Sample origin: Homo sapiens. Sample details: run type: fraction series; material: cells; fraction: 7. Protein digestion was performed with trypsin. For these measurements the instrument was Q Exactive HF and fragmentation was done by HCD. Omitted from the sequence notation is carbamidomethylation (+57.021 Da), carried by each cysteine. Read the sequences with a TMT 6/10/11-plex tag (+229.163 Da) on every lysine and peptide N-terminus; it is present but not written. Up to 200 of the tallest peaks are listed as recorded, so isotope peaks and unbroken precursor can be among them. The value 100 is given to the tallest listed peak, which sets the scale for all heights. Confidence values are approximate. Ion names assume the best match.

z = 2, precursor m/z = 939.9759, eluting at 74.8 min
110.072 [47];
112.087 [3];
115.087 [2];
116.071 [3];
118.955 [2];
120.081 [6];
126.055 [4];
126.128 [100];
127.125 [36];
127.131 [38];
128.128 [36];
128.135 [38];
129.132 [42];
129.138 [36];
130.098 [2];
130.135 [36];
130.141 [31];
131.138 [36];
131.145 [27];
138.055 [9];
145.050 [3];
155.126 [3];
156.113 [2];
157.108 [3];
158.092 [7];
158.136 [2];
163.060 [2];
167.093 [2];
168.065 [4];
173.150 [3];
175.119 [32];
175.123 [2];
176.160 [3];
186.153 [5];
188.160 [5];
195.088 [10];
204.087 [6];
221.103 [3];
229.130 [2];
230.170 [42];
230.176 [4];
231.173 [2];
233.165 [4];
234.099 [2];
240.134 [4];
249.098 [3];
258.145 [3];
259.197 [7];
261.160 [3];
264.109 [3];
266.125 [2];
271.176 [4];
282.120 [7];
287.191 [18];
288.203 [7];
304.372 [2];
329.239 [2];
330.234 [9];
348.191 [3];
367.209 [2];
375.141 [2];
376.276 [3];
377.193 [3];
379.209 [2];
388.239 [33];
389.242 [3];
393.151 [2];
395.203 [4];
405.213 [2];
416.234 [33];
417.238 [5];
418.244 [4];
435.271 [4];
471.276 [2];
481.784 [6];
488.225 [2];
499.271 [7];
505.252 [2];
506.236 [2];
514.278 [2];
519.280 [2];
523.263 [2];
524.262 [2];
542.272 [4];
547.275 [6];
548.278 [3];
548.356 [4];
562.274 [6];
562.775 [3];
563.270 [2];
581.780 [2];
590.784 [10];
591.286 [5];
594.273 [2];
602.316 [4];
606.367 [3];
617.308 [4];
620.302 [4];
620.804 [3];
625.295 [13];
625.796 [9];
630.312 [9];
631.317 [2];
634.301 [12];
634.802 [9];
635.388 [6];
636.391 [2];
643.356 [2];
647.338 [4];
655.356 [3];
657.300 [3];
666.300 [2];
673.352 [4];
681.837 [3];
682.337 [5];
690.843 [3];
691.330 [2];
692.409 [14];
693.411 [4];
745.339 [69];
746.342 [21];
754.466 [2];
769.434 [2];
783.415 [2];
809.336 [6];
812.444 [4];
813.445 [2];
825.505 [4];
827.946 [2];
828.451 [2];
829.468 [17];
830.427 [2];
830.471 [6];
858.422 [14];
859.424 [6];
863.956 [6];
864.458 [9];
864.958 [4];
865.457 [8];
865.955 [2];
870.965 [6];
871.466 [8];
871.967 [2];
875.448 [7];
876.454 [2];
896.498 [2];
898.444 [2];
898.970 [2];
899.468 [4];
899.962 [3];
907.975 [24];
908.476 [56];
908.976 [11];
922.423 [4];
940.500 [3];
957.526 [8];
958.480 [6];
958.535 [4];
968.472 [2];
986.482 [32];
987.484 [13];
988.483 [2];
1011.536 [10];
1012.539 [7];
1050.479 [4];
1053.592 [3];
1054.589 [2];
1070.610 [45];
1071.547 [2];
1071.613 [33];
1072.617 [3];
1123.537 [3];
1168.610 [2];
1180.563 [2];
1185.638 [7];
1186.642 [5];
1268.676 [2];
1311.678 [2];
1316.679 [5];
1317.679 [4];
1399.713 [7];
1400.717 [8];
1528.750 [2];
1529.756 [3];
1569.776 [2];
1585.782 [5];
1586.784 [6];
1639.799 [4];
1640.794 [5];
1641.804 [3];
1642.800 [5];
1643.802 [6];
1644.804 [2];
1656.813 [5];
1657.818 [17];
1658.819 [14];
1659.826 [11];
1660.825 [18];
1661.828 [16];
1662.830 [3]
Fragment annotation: immonium H 110.07, immonium R-NH3 112.09, immonium F 120.08, reporter 126.13, reporter 127.13, reporter 127.13, reporter 128.13, reporter 128.14, reporter 129.13, reporter 129.14, reporter 130.14, reporter 130.14, reporter 131.14, reporter 131.15, y1-H2O 157.11, y1-NH3 158.09, y1 175.12, tag ion 230.17, tag ion isotope 231.17, internal GSL-H2O 240.13, internal GSL 258.15, a1 259.20, internal HGS-H2O 264.11, y2-NH3 271.18, internal HGS 282.12, b1 287.19, y2 288.20, internal SLF 348.19, internal LQH 379.21, a2 388.24, a2 isotope 389.24, internal HGSL 395.20, internal GSLF 405.21, b2 416.23, b2 isotope 417.24, y3 435.27, a3 519.28, b3 547.28, b3 isotope 548.28, y4 548.36, b8 2+ 594.27, b4-CH4SO 630.31, b4-CH4SO isotope 631.32, y5 635.39, y5 isotope 636.39, b10-H2O 2+ 657.30, b10 2+ 666.30, y6 692.41, y6 isotope 693.41, b5-CH4SO 745.34, b5-CH4SO isotope 746.34, b5 809.34, y7-NH3 812.44, y7-NH3 isotope 813.45, y7 829.47, y7 isotope 830.47, b6-CH4SO 858.42, b6-CH4SO isotope 859.42, precursor-CH4SO 2+ 907.98, b6 922.42, y8 957.53, y8 isotope 958.54, b7-CH4SO 986.48, b7-CH4SO isotope 987.48, b7-CH4SO 2nd isotope 988.48, b7 1050.48, y9-NH3 1053.59, y9-NH3 isotope 1054.59, y9 1070.61, y9 isotope 1071.61, y9 2nd isotope 1072.62, b8-CH4SO 1123.54, y10-NH3 1168.61, b9-CH4SO 1180.56, y10 1185.64, y10 isotope 1186.64, y11-CH4SO 1268.68, y12-CH4SO 1399.71, y12-CH4SO isotope 1400.72, y13-CH4SO 1528.75, y13-CH4SO isotope 1529.76
Best match: GEMM(ox)DLQHGSLFLR (0.80); else GEM(ox)MDLQHGSLFLR (0.20)
The peaks do not settle the modification site.
Source protein: L-lactate dehydrogenase A chain (LDHA, P00338)
Residues: 60-73
Taxon: Homo sapiens
Observed mass: 1877.937 Da